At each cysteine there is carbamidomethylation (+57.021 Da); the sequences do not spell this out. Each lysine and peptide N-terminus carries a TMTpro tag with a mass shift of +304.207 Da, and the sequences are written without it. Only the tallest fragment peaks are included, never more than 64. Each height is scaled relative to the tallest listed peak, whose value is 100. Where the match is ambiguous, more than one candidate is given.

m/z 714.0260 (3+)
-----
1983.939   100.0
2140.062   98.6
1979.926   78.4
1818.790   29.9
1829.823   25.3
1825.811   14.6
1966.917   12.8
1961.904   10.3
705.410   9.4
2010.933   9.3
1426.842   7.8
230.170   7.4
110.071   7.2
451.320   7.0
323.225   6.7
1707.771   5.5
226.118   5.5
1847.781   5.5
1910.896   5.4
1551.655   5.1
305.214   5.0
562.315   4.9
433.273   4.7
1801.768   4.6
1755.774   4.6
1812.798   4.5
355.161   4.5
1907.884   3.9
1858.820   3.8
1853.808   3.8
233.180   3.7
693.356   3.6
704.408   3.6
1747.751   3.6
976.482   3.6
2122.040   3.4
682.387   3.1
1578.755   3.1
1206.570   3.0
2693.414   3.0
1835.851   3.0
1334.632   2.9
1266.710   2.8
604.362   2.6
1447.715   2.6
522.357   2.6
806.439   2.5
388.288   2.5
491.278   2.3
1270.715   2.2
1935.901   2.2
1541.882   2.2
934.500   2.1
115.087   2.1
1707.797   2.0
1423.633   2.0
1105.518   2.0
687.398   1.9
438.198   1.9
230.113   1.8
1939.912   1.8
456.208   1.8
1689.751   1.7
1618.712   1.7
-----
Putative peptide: QEMLQTEGSQCAK with a sodium ion in place of a proton (+21.982 Da); the site is not settled
Confidence: weak, 40%
Measured neutral mass: 2139.056 Da
Interpreted peaks: 451.320 y1 +K, 522.357 y2 +A, 682.387 y3 +C, 1105.518 y7, 1206.570 y8 +T, 1334.632 y9 +Q, 1447.715 y10 +L, 1578.755 y11 +M, 1707.797 y12 +E, 433.273 b1 +Q, 562.315 b2 +E, 693.356 b3 +M, 806.439 b4 +L, 934.500 b5 +Q, 1618.712 b11, 1689.751 b12 +A, 2140.062 precursor, 305.214 cleaved tag

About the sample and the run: The biological material was derived from Rattus norvegicus. Recorded for this sample: material: hippocampus; time: young adult (8 weeks old at start); tmt mix: ethanol gavage and water gavage rats; fraction: 20. Proteolysis: trypsin. Acquisition was done on Q Exactive HF.